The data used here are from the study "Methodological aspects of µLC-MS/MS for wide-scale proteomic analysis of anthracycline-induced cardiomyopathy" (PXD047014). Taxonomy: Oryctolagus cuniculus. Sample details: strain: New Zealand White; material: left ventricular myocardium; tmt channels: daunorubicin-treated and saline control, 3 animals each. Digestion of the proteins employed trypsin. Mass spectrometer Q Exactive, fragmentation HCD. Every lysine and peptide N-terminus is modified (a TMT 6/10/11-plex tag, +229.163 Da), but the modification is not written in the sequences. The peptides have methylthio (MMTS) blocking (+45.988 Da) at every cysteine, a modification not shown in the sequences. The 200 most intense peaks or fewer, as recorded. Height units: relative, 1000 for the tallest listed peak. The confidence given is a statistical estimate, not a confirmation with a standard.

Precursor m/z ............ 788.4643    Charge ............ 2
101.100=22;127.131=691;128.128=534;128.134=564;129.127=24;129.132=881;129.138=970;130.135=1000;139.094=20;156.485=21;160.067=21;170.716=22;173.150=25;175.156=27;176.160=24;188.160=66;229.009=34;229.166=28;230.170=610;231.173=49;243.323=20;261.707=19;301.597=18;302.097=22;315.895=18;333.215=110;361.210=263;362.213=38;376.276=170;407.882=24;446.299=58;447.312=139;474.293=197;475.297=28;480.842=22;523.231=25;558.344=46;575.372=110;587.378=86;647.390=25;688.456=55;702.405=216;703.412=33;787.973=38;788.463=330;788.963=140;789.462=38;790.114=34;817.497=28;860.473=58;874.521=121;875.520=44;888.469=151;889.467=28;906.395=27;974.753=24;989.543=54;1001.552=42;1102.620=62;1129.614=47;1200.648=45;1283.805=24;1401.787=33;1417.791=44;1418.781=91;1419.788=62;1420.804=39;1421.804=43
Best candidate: MLLDGEIQAK
Conf.: firm, 99%
PTMs: only the fixed ones
Precursor error: +2.1 ppm
Explained intensity: 90%
Cleavages seen: 9 of 9
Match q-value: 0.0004
Protein: Alpha-aminoadipic semialdehyde synthase, mitochondrial (AASS, G1T508)
Observed mass: 1574.914 Da
Order taken from the database: none
Marked peaks: 376.28 = y1, 447.31 = y2, 575.37 = y3, 688.46 = y4, 817.50 = y5, 874.52 = y6, 989.54 = y7, 1102.62 = y8, 361.21 = b1, 474.29 = b2, 587.38 = b3, 702.41 = b4, 888.47 = b6, 1001.55 = b7, 1129.61 = b8, 1200.65 = b9, 558.34 = y3-NH3, 333.22 = a1, 446.30 = a2, 860.47 = a6, 788.46 = prec++, 302.10 = internal DGE, 230.17 = tag ion, 127.13 = reporter ion, 128.13 = reporter ion, 128.13 = reporter ion, 129.13 = reporter ion, 129.13 = reporter ion, 129.14 = reporter ion, 130.14 = reporter ion, 231.17 = tag ion M+1, 362.21 = b1 M+1, 475.30 = b2 M+1, 703.41 = b4 M+1, 788.96 = prec++ M+1, 789.46 = prec++ M+2, 875.52 = y6 M+1, 889.47 = b6 M+1